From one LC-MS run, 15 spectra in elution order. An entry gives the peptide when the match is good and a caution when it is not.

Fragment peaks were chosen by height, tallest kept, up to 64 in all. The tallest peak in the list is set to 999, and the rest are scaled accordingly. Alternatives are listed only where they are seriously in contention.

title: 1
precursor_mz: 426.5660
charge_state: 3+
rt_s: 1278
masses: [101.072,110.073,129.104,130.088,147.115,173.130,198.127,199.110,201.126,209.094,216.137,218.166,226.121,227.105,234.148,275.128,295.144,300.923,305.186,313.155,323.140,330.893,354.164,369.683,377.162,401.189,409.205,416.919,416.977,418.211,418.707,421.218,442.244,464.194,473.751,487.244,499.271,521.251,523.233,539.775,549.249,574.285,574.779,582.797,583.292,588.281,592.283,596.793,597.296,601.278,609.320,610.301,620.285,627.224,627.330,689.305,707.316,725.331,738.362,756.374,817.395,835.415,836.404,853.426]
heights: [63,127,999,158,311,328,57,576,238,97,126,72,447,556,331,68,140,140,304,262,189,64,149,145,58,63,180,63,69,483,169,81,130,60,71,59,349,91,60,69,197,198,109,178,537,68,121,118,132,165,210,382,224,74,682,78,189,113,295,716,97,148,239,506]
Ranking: no peptide assigned
Neutral mass: 1276.676 Da

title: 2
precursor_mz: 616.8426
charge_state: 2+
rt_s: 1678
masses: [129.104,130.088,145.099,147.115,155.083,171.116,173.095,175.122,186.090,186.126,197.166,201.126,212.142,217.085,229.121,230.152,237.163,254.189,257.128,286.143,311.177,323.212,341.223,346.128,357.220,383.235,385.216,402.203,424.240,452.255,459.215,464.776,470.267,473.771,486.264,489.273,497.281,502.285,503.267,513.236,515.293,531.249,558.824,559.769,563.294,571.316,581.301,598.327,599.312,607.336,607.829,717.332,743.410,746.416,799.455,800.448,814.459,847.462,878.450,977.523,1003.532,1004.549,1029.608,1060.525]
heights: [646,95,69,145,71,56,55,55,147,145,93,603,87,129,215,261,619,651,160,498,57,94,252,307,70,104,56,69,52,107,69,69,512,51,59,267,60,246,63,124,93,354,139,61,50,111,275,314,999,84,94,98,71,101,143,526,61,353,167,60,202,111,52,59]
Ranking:
1) DLGVTKEPSGTK picked at isotope +1 (prob. 99%)
Bonds covered: 7 of 11
Neutral mass: 1231.671 Da (M+1 peak)
Residues whose order the peaks leave open: K6-E7, P8-T11
Peak identities:
| m/z | ion |
|---|---|
| 129.104 | y(1)-H2O |
| 130.088 | y(1)-NH3 |
| 147.115 | y(1) |
| 201.126 | a(2) |
| 229.121 | b(2) |
| 230.152 | y(2)-H2O |
| 286.143 | b(3) |
| 357.220 | a(4) |
| 385.216 | b(4) |
| 424.240 | y(8)++ |
| 473.771 | y(9)++ |
| 486.264 | b(5) |
| 489.273 | y(5) |
| 502.285 | y(10)++ |
| 558.824 | y(11)++ |
| 607.336 | prec-H2O++ |
| 607.829 | prec-NH3++ |
| 743.410 | b(7) |
| 746.416 | y(7) |
| 847.462 | y(8) |

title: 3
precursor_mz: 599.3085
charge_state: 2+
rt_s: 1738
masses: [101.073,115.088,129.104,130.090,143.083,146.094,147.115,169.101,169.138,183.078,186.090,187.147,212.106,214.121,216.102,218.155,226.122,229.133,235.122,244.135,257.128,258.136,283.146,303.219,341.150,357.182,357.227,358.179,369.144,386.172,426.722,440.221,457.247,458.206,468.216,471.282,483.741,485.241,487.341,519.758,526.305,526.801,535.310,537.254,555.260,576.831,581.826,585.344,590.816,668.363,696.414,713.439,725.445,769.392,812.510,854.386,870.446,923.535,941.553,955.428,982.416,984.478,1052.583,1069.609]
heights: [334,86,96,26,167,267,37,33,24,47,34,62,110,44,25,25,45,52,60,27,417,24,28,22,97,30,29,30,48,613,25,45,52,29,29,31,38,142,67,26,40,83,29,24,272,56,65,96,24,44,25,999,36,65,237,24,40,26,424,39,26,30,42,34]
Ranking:
1) AAANTTLPHSSGA (prob. 75%)
Neutral mass: 1196.602 Da
Peak identities:
| m/z | ion |
|---|---|
| 115.088 | a(2) |
| 143.083 | b(2) |
| 214.121 | b(3) |
| 216.102 | y(3)-H2O |
| 426.722 | y(9)-H2O++ |
| 458.206 | y(5) |
| 483.741 | y(10)-H2O++ |
| 519.758 | y(11)-NH3++ |
| 537.254 | y(6)-H2O |
| 555.260 | y(6) |
| 769.392 | y(8) |
| 870.446 | y(9) |
| 984.478 | y(10) |

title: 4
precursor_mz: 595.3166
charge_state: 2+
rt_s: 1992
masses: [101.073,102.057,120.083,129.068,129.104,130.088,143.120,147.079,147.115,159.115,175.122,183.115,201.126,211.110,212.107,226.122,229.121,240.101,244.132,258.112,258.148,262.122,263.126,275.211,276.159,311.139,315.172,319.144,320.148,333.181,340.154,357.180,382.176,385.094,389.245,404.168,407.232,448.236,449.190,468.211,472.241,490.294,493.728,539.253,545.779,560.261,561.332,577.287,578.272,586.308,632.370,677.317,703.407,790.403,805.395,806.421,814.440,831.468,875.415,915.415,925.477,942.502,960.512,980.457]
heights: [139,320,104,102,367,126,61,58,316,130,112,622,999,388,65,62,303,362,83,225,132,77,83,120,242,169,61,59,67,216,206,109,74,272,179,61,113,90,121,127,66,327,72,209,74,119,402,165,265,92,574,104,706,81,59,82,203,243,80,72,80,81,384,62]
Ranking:
1) EVEQAAATLEK picked at isotope +1 (prob. 99%)
Bonds covered: 9 of 10
Neutral mass: 1188.619 Da (M+1 peak)
Residues whose order the peaks leave open: E1-V2
Peak identities:
| m/z | ion |
|---|---|
| 101.073 | imm. Q |
| 102.057 | a(1) |
| 129.104 | y(1)-H2O |
| 130.088 | y(1)-NH3 |
| 147.115 | y(1) |
| 201.126 | a(2) |
| 211.110 | b(2)-H2O |
| 226.122 | internal AAT-H2O |
| 229.121 | b(2) |
| 240.101 | internal EQ-H2O |
| 244.132 | internal AAT |
| 258.112 | internal EQ |
| 258.148 | y(2)-H2O |
| 276.159 | y(2) |
| 315.172 | internal AAAT |
| 340.154 | b(3)-H2O |
| 357.180 | internal VEQ |
| 389.245 | y(3) |
| 407.232 | y(8)-H2O++ |
| 468.211 | b(4)-H2O |
| 472.241 | y(9)-NH3++ |
| 490.294 | y(4) |
| 539.253 | b(5)-H2O |
| 561.332 | y(5) |
| 586.308 | prec-NH3++ |
| 632.370 | y(6) |
| 703.407 | y(7) |
| 814.440 | y(8)-NH3 |
| 831.468 | y(8) |
| 942.502 | y(9)-H2O |
| 960.512 | y(9) |

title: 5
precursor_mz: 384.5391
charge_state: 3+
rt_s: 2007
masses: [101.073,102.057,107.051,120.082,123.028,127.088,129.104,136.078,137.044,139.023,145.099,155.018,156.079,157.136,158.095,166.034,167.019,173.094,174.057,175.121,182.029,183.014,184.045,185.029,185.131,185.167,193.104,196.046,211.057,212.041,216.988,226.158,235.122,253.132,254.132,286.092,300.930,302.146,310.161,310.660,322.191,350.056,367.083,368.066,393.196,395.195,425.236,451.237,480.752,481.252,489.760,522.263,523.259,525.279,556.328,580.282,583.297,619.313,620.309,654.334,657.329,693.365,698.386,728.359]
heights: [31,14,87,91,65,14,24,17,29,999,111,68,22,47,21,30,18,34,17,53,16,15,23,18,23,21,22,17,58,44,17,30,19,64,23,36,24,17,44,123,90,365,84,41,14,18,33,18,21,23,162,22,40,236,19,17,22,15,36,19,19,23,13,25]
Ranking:
1) TAERLEEFR picked at isotope +1 (prob. 99%)
Bonds covered: 8 of 8
Neutral mass: 1150.595 Da (M+1 peak)
Residues whose order the peaks leave open: none
Peak identities:
| m/z | ion |
|---|---|
| 102.057 | imm. E |
| 120.082 | imm. F |
| 145.099 | a(2) |
| 158.095 | y(1)-NH3 |
| 173.094 | b(2) |
| 175.121 | y(1) |
| 322.191 | y(2) |
| 425.236 | y(6)++ |
| 451.237 | y(3) |
| 480.752 | y(7)-H2O++ |
| 481.252 | y(7)-H2O++ isotope |
| 489.760 | y(7)++ |
| 525.279 | y(8)++ |
| 580.282 | y(4) |
| 693.365 | y(5) |

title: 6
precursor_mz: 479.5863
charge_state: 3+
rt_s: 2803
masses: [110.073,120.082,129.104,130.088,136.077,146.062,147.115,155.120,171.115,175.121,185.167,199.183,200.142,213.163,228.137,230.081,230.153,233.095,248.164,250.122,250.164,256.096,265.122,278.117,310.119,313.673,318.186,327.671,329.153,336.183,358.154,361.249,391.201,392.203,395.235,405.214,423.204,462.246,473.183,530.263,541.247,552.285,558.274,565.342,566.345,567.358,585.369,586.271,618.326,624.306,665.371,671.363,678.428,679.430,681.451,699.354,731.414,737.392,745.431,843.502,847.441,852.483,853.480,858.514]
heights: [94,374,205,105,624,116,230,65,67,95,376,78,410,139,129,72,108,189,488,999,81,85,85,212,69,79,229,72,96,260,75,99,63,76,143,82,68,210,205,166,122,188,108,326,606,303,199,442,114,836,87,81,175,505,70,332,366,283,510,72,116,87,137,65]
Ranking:
1) YGHDLILGGDFTK picked at isotope +1 (prob. 99%)
Bonds covered: 8 of 12
Neutral mass: 1435.737 Da (M+1 peak)
Residues whose order the peaks leave open: Y1-H3, G8-D10
Peak identities:
| m/z | ion |
|---|---|
| 110.073 | imm. H |
| 120.082 | imm. F |
| 129.104 | y(1)-H2O |
| 130.088 | y(1)-NH3 |
| 136.077 | imm. Y |
| 147.115 | y(1) |
| 228.137 | internal LGG |
| 230.081 | internal GGD |
| 230.153 | y(2)-H2O |
| 248.164 | y(2) |
| 310.119 | internal GHD |
| 358.154 | b(3) |
| 395.235 | y(3) |
| 423.204 | internal GHDL |
| 473.183 | b(4) |
| 558.274 | a(5) |
| 586.271 | b(5) |
| 624.306 | y(6) |
| 671.363 | a(6) |
| 699.354 | b(6) |
| 737.392 | y(7) |

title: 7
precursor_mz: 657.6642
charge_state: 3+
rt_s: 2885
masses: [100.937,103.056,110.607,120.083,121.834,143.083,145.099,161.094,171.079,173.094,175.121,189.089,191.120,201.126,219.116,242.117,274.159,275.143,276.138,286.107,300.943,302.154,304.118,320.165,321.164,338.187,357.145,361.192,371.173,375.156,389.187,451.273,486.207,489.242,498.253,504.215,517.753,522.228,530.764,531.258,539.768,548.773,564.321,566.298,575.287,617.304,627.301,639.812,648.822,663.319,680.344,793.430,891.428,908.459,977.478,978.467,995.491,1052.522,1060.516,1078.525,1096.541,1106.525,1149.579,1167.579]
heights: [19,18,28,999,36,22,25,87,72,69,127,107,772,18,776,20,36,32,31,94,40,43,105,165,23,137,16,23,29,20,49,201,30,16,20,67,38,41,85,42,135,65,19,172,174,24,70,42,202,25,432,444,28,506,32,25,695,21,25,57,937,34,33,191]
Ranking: no confident match
Neutral mass: 1969.971 Da

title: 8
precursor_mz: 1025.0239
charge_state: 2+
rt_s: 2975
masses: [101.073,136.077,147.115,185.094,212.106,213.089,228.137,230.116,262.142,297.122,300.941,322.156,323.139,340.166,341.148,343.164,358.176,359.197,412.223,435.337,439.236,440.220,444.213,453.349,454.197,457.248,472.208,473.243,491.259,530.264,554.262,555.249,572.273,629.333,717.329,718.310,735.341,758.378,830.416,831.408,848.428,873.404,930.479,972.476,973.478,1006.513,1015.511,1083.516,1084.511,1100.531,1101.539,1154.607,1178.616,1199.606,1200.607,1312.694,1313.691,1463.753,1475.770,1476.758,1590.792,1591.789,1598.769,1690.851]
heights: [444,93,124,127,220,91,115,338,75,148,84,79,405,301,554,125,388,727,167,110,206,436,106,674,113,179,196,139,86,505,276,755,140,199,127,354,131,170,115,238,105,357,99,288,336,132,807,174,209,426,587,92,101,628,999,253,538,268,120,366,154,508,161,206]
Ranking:
1) QTQVDYIVQVDEVGNPDK picked at isotope +2 (prob. 99%)
Bonds covered: 16 of 17
Neutral mass: 2048.033 Da (M+2 peak)
Residues whose order the peaks leave open: Q1-T2
Peak identities:
| m/z | ion |
|---|---|
| 101.073 | a(1) |
| 136.077 | imm. Y |
| 147.115 | y(1) |
| 212.106 | b(2)-H2O |
| 213.089 | b(2)-NH3 |
| 228.137 | internal QV |
| 230.116 | b(2) |
| 262.142 | y(2) |
| 340.166 | b(3)-H2O |
| 341.148 | b(3)-NH3 |
| 343.164 | internal QVD |
| 358.176 | b(3) |
| 359.197 | y(3) |
| 439.236 | b(4)-H2O |
| 440.220 | b(4)-NH3 |
| 444.213 | internal TQVD |
| 457.248 | b(4) |
| 472.208 | internal QVDE |
| 473.243 | y(4) |
| 491.259 | internal VDYI |
| 530.264 | y(5) |
| 554.262 | b(5)-H2O |
| 555.249 | b(5)-NH3 |
| 572.273 | b(5) |
| 629.333 | y(6) |
| 717.329 | b(6)-H2O |
| 718.310 | b(6)-NH3 |
| 735.341 | b(6) |
| 758.378 | y(7) |
| 830.416 | b(7)-H2O |
| 831.408 | b(7)-NH3 |
| 848.428 | b(7) |
| 873.404 | y(8) |
| 930.479 | b(8)-NH3 |
| 972.476 | y(9) |
| 973.478 | y(9) isotope |
| 1015.511 | prec-NH3++ |
| 1083.516 | y(10)-NH3 |
| 1084.511 | y(10)-NH3 isotope |
| 1100.531 | y(10) |
| 1101.539 | y(10) isotope |
| 1199.606 | y(11) |
| 1200.607 | y(11) isotope |
| 1312.694 | y(12) |
| 1313.691 | y(12) isotope |
| 1475.770 | y(13) |
| 1590.792 | y(14) |
| 1591.789 | y(14) isotope |

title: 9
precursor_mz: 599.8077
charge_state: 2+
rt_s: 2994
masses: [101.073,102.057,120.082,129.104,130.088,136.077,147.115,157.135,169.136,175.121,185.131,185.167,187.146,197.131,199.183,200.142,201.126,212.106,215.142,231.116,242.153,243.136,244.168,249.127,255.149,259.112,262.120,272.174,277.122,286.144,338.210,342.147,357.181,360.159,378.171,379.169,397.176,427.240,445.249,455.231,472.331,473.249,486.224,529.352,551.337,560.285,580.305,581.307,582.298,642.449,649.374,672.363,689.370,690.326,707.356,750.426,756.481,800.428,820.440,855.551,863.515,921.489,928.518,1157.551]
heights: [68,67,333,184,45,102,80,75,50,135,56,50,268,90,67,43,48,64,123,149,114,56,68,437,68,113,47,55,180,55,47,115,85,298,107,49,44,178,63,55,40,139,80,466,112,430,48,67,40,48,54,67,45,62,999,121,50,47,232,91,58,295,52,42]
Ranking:
1) EFTIFSNSPR picked at isotope +1 (prob. 99%)
Bonds covered: 7 of 9
Neutral mass: 1197.601 Da (M+1 peak)
Residues whose order the peaks leave open: E1-F2, N7-S8
Peak identities:
| m/z | ion |
|---|---|
| 102.057 | a(1) |
| 120.082 | imm. F |
| 175.121 | y(1) |
| 187.146 | internal TI-CO |
| 197.131 | internal TI-H2O |
| 215.142 | internal TI |
| 249.127 | a(2) |
| 255.149 | y(2)-NH3 |
| 259.112 | b(2)-H2O |
| 272.174 | y(2) |
| 277.122 | b(2) |
| 360.159 | b(3)-H2O |
| 378.171 | b(3) |
| 473.249 | y(4) |
| 560.285 | y(5) |
| 690.326 | y(6)-NH3 |
| 707.356 | y(6) |
| 820.440 | y(7) |
| 921.489 | y(8) |

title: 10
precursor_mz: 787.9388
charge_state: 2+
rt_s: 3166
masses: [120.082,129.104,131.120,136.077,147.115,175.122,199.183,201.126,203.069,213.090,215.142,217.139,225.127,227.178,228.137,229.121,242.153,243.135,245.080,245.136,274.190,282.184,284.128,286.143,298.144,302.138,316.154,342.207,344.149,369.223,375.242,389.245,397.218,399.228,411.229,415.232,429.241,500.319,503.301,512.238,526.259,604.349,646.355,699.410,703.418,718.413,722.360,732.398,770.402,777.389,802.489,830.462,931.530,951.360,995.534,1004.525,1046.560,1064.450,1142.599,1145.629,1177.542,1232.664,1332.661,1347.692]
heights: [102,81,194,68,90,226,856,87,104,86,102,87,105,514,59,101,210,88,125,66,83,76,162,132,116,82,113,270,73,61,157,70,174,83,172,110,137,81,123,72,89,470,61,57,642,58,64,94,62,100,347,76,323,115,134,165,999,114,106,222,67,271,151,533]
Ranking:
1) ILDSVDEVVTQTVR picked at isotope +1 (prob. 99%)
Bonds covered: 12 of 13
Neutral mass: 1573.863 Da (M+1 peak)
Residues whose order the peaks leave open: none
Peak identities:
| m/z | ion |
|---|---|
| 175.122 | y(1) |
| 199.183 | a(2) |
| 201.126 | internal VT |
| 203.069 | internal DS |
| 227.178 | b(2) |
| 229.121 | internal LD |
| 245.080 | internal DE |
| 274.190 | y(2) |
| 284.128 | internal DSV-H2O |
| 298.144 | internal LDS-H2O |
| 302.138 | internal DSV |
| 316.154 | internal LDS |
| 342.207 | b(3) |
| 344.149 | internal VDE |
| 375.242 | y(3) |
| 411.229 | b(4)-H2O |
| 429.241 | b(4) |
| 503.301 | y(4) |
| 604.349 | y(5) |
| 703.418 | y(6) |
| 802.489 | y(7) |
| 931.530 | y(8) |
| 1046.560 | y(9) |
| 1145.629 | y(10) |
| 1232.664 | y(11) |
| 1347.692 | y(12) |

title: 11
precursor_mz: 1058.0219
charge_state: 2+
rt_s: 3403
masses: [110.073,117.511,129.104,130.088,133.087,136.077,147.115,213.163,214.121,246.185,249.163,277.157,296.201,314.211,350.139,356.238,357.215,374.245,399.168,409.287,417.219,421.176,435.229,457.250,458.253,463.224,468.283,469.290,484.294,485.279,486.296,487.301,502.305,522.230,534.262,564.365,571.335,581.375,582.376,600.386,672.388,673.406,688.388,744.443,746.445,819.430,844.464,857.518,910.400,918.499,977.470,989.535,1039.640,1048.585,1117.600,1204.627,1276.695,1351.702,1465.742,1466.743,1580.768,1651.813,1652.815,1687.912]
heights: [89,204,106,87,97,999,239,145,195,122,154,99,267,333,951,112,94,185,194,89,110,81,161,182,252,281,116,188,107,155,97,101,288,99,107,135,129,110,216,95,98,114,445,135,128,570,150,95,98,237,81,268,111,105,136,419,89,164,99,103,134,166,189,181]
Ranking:
1) ADYIADNFSQAVMWQQVK picked at isotope +1 (prob. 99%)
Bonds covered: 15 of 17
Neutral mass: 2114.029 Da (M+1 peak)
Residues whose order the peaks leave open: A1-Y3
Peak identities:
| m/z | ion |
|---|---|
| 129.104 | y(1)-H2O |
| 130.088 | y(1)-NH3 |
| 136.077 | imm. Y |
| 147.115 | y(1) |
| 246.185 | y(2) |
| 249.163 | internal YI-CO |
| 277.157 | internal YI |
| 350.139 | b(3) |
| 357.215 | y(3)-NH3 |
| 374.245 | y(3) |
| 435.229 | a(4) |
| 463.224 | b(4) |
| 484.294 | y(4)-H2O |
| 485.279 | y(4)-NH3 |
| 502.305 | y(4) |
| 534.262 | b(5) |
| 688.388 | y(5) |
| 819.430 | y(6) |
| 910.400 | b(8) |
| 918.499 | y(7) |
| 989.535 | y(8) |
| 1117.600 | y(9) |
| 1204.627 | y(10) |
| 1351.702 | y(11) |
| 1465.742 | y(12) |
| 1466.743 | y(12) isotope |
| 1580.768 | y(13) |
| 1651.813 | y(14) |
| 1652.815 | y(14) isotope |

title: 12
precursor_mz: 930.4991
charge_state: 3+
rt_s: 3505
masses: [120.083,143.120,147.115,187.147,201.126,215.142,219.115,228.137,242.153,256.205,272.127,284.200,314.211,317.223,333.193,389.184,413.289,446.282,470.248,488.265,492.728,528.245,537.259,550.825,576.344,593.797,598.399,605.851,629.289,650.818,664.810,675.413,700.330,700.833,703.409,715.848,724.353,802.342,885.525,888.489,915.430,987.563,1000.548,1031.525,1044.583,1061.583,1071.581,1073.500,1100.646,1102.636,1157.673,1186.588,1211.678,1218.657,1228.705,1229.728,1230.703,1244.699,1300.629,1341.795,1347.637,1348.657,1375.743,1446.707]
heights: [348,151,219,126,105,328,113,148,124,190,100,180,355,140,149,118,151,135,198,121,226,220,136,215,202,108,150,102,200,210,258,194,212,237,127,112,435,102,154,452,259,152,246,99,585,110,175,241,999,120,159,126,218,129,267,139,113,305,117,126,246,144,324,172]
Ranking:
1) QRDESDAISALNFIQPSQIVTTNIK picked at isotope +1 (prob. 90%)
Bonds covered: 11 of 24
Neutral mass: 2788.475 Da (M+1 peak)
Residues whose order the peaks leave open: Q1-A7, S9-A10, P16-I19, T21-I24
Peak identities:
| m/z | ion |
|---|---|
| 120.083 | imm. F |
| 147.115 | y(1) |
| 314.211 | internal IVT |
| 492.728 | b(9)-H2O++ |
| 528.245 | b(10)-H2O++ |
| 537.259 | b(10)++ |
| 550.825 | y(10)++ |
| 576.344 | y(5) |
| 593.797 | b(11)++ |
| 605.851 | y(11)-H2O++ |
| 650.818 | b(12)++ |
| 675.413 | y(6) |
| 724.353 | b(13)++ |
| 802.342 | b(7) |
| 915.430 | b(8) |
| 1073.500 | b(10) |
| 1100.646 | y(10) |
| 1186.588 | b(11) |
| 1211.678 | y(11)-NH3 |
| 1228.705 | y(11) |
| 1300.629 | b(12) |
| 1341.795 | y(12) |

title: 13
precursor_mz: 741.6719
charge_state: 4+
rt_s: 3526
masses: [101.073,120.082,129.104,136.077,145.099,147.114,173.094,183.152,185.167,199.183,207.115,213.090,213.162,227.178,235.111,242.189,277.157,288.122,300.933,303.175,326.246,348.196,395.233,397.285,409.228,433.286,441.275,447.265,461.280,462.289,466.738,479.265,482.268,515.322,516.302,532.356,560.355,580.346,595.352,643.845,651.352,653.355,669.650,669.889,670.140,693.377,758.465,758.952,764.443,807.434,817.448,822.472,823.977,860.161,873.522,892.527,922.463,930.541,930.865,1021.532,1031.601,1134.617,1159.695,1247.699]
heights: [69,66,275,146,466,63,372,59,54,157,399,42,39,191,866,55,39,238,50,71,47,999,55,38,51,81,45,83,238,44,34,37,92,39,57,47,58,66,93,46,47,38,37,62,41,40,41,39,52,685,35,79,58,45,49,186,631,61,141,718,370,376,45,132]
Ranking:
1) TADPLGNINHAIVMGSVIKPAVLATGFQK picked at isotope +1 (prob. 85%)
Bonds covered: 13 of 28
Neutral mass: 2962.658 Da (M+1 peak)
Residues whose order the peaks leave open: T1-A2, G6-I12, G15-I18, P20-V22, A24-T25, G26-Q28
Peak identities:
| m/z | ion |
|---|---|
| 101.073 | imm. Q |
| 120.082 | imm. F |
| 129.104 | y(1)-H2O |
| 145.099 | a(2) |
| 147.114 | y(1) |
| 173.094 | b(2) |
| 288.122 | b(3) |
| 479.265 | y(4) |
| 516.302 | y(10)++ |
| 580.346 | y(11)++ |
| 651.352 | y(6) |
| 758.465 | y(15)++ |
| 764.443 | y(7) |
| 822.472 | y(24)+++ |
| 823.977 | y(16)++ |
| 860.161 | y(25)+++ |
| 873.522 | y(17)++ |
| 930.865 | y(27)+++ |
| 1031.601 | y(10) |
| 1159.695 | y(11) |

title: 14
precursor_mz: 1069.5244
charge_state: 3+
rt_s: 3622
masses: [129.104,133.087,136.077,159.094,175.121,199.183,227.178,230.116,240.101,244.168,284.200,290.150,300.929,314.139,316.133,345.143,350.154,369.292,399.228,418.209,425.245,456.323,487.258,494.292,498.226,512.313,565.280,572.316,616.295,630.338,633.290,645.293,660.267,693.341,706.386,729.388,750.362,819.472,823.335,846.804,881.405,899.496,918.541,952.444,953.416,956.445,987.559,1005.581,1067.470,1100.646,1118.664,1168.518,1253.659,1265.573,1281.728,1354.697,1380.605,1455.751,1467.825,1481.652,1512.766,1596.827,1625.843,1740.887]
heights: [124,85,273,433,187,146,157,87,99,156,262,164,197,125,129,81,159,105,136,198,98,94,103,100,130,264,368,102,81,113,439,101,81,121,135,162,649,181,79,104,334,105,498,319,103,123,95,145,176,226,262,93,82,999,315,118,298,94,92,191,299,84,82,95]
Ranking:
1) KLTYAELVSIYWEQTDPTDAMGQFQDR picked at isotope +1 (prob. 98%)
Bonds covered: 19 of 26
Neutral mass: 3205.551 Da (M+1 peak)
Residues whose order the peaks leave open: K1-E6, W12-Q14
Peak identities:
| m/z | ion |
|---|---|
| 136.077 | imm. Y |
| 159.094 | imm. W |
| 175.121 | y(1) |
| 230.116 | internal QT |
| 290.150 | y(2) |
| 314.139 | internal TDP |
| 316.133 | internal WE |
| 345.143 | internal QTD |
| 350.154 | internal YW |
| 418.209 | y(3) |
| 565.280 | y(4) |
| 633.290 | y(11)++ |
| 693.341 | y(5) |
| 706.386 | b(6) |
| 750.362 | y(6) |
| 819.472 | b(7) |
| 881.405 | y(7) |
| 918.541 | b(8) |
| 952.444 | y(8) |
| 987.559 | b(9)-H2O |
| 1005.581 | b(9) |
| 1067.470 | y(9) |
| 1100.646 | b(10)-H2O |
| 1118.664 | b(10) |
| 1168.518 | y(10) |
| 1265.573 | y(11) |
| 1281.728 | b(11) |
| 1380.605 | y(12) |
| 1481.652 | y(13) |

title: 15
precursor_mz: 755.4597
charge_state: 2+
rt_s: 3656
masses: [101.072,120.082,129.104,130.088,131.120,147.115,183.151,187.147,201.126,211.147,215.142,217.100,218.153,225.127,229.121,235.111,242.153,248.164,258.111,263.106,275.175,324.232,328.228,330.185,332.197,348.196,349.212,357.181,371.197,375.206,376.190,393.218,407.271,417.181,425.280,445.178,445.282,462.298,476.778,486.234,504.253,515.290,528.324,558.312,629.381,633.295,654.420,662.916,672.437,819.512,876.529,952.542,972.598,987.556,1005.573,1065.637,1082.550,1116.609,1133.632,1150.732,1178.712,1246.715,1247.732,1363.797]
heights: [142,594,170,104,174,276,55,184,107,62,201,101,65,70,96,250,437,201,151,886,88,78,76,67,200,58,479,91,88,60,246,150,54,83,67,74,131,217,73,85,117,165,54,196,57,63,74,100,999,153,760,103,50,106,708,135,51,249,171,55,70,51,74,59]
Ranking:
1) ANPVRPFVAIIGGAK (prob. 99%)
Bonds covered: 8 of 14
Neutral mass: 1508.905 Da
Residues whose order the peaks leave open: A1-N2, P3-R5, P6-A9
Peak identities:
| m/z | ion |
|---|---|
| 120.082 | imm. F |
| 129.104 | y(1)-H2O |
| 130.088 | y(1)-NH3 |
| 147.115 | y(1) |
| 201.126 | y(2)-NH3 |
| 218.153 | y(2) |
| 275.175 | y(3) |
| 332.197 | y(4) |
| 445.282 | y(5) |
| 476.778 | b(9)++ |
| 662.916 | y(13)++ |
| 952.542 | b(9) |
| 972.598 | y(10) |
| 1065.637 | b(10) |
| 1178.712 | b(11) |
| 1363.797 | b(14) |

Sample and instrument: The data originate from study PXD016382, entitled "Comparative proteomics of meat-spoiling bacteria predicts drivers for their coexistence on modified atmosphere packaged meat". Sample conditions: material: bacterial cells; medium: meat simulation medium; time: exponential growth phase. Proteins were subjected to digestion with trypsin. The mass spectrometer used was Q Exactive HF-X, with HCD as the fragmentation method.